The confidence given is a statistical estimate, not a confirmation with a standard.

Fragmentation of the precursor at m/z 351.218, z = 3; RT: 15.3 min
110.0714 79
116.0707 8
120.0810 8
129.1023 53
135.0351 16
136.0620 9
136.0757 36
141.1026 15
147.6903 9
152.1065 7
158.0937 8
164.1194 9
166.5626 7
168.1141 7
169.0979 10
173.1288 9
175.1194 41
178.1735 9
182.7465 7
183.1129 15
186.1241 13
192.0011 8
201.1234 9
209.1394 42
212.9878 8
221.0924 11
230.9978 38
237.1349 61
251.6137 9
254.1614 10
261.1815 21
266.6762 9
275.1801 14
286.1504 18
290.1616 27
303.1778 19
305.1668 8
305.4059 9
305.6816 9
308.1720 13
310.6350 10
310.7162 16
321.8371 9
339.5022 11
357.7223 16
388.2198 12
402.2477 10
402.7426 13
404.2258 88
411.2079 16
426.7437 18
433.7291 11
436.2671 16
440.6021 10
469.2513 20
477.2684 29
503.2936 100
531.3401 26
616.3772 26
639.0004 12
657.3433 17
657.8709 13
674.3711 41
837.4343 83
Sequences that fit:
1. HVAKIVTQR: 99%
Modifications: none; Molecular formula: C46H82N16O12; Monoisotopic mass: 1050.6298 Da; Cleavages seen: 7 of 8; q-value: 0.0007; From protein: Zinc finger protein 64 (ZFP64, Q9NTW7); Neutral mass: 1050.632 Da; Residues whose order the peaks leave open: H1-V2
Matched peaks: 175.12 y1; 303.18 y2; 404.23 y3; 503.29 y4; 616.38 y5; 237.13 b2; 308.17 b3; 436.27 b4; 275.18 b5++; 158.09 y1-NH3; 286.15 y2-NH3; 290.16 b3-H2O; 531.34 b5-H2O; 209.14 a2; 173.13 int(VT-CO); 183.11 int(VT-H2O); 201.12 int(VT); 110.07 Imm-H

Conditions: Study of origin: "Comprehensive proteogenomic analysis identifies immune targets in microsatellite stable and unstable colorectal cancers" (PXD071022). The sample under study is from Homo sapiens. Experimental condition: material: primary tumor tissue (colon); clinical group: colorectal adenocarcinoma; extract: HLA class I peptides (W6/32 immunoprecipitation). Keep in mind that nobody digested this sample with a protease before measuring it. Acquisition instrument: Orbitrap Ascend.